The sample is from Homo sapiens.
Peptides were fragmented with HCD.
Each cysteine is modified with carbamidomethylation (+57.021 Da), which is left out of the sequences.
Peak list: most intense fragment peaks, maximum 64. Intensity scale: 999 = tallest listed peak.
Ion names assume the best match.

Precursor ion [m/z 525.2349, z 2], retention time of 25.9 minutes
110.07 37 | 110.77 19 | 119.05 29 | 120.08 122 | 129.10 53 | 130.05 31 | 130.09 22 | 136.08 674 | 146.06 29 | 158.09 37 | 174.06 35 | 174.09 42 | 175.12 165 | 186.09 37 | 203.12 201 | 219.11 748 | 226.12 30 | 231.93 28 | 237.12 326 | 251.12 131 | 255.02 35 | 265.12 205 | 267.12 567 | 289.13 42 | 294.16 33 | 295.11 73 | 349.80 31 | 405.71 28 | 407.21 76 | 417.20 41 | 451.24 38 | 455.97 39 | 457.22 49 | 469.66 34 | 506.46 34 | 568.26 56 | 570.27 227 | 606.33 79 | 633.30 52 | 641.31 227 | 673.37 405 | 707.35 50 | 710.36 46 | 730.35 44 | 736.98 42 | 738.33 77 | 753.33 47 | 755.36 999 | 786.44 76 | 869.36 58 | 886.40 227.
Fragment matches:
ion	m/z
y1 +R	175.12
y3 +TM	407.21
y4 +Y	570.27
y5 +A	641.31
y6 +N	755.36
b2 +FM[+15.9949]	295.11
y1-NH3	158.09
y2-NH3	289.13
y6-NH3	738.33
a2	267.12
int(NA)	186.09
int(YT-CO)	237.12
int(YT)	265.12
F immonium	120.08
Y immonium	136.08
Peptide call: FM[+15.9949]NAYTMR [0.99]
Modified residues: oxidation on M2
Chemical formula: C45H68N12O13S2
Theoretical neutral mass: 1048.4470 Da
Precursor error: +7.8 ppm
Intensity explained: 56%
Bond coverage: 5 of 7
Protein match: Methylthioribulose-1-phosphate dehydratase (APIP, Q96GX9)
Protein positions: 101-108
Taxon: Homo sapiens
Observed mass: 1048.455 Da
Order not shown by the fragments: F1-M2, T6-M7